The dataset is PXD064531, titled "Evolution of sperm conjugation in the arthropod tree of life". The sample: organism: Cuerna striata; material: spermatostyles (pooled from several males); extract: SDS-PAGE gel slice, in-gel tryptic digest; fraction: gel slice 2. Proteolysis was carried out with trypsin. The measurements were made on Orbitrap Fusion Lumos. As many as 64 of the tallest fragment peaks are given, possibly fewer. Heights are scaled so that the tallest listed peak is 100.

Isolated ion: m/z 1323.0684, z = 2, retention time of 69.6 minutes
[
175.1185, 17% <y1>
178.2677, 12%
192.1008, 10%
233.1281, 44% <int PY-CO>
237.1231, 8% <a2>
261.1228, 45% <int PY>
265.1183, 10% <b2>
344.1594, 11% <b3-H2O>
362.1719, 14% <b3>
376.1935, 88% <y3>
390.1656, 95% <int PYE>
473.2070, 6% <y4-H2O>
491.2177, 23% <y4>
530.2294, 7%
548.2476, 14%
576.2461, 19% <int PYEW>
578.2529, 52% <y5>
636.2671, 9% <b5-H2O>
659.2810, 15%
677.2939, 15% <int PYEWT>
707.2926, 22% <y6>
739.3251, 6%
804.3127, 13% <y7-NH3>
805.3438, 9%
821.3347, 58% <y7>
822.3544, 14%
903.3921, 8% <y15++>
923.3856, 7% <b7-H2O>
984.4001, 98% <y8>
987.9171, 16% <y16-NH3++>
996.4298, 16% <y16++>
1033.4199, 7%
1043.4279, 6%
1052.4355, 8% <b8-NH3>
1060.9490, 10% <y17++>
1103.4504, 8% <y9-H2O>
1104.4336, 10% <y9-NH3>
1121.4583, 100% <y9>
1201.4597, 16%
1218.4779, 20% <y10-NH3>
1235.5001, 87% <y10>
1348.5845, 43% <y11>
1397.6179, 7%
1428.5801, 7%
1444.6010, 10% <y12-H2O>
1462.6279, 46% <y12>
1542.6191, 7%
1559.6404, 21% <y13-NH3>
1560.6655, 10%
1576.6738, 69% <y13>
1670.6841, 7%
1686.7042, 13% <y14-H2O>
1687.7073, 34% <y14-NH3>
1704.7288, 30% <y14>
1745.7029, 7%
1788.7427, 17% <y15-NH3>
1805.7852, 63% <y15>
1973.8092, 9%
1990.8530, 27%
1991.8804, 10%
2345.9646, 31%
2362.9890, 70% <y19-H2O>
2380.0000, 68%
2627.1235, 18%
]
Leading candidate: YTPYEWTQNNLNHYNESDSNR [99%]
PTMs: none | Monoisotopic mass: 2644.1215 Da | Error: +0.3 ppm | Cleavages seen: 18 of 20 | Source protein: Tektin (g.23911, A0A1B6GN08)